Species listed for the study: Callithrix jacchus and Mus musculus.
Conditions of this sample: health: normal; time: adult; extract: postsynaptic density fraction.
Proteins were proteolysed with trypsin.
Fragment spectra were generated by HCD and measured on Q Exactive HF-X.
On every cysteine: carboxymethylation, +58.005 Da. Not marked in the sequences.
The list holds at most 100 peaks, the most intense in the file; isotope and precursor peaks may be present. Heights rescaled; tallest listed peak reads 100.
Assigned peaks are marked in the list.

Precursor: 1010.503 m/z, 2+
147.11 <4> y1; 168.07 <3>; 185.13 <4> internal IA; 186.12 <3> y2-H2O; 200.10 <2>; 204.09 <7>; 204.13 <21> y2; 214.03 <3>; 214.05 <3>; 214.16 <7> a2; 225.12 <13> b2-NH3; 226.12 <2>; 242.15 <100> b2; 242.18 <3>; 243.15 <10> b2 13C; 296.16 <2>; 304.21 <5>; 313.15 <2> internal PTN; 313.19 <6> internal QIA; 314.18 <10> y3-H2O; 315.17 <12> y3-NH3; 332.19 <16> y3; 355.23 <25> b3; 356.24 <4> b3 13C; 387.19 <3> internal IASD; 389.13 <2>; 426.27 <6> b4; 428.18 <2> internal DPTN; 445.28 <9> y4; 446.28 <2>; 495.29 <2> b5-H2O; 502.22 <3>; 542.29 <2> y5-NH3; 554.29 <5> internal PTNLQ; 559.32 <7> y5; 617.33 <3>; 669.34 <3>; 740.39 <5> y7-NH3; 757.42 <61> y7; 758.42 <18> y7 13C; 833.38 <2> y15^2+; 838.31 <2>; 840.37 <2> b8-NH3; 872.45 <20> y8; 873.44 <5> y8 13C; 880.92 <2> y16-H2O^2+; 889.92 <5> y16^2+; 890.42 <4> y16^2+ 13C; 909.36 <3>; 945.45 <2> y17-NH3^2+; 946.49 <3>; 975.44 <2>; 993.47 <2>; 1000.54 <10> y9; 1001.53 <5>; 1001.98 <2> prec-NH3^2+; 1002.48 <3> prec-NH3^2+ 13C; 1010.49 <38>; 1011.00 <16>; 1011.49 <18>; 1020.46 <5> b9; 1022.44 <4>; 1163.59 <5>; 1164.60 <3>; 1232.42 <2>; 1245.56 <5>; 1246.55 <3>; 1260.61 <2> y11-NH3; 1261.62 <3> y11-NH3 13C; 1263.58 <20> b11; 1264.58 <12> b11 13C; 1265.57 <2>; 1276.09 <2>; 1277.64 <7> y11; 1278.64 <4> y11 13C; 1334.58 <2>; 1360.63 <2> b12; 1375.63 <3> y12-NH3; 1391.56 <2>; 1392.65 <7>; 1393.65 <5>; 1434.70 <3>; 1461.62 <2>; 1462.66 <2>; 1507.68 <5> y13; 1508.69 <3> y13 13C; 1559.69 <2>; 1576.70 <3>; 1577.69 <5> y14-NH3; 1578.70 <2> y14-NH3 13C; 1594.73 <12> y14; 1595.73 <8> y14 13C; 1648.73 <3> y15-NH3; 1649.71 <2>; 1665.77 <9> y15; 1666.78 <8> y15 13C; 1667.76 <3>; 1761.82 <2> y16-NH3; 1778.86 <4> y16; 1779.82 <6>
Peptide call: LQIASDDNYKDPTNLQGK, probability 99%
PTMs: none
Molecular formula: C86H138N24O32
Intensity explained: 73%
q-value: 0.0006
Source protein: Spectrin alpha chain, non-erythrocytic 1 (SPTAN1, F7AZ46)
Protein positions: 64-81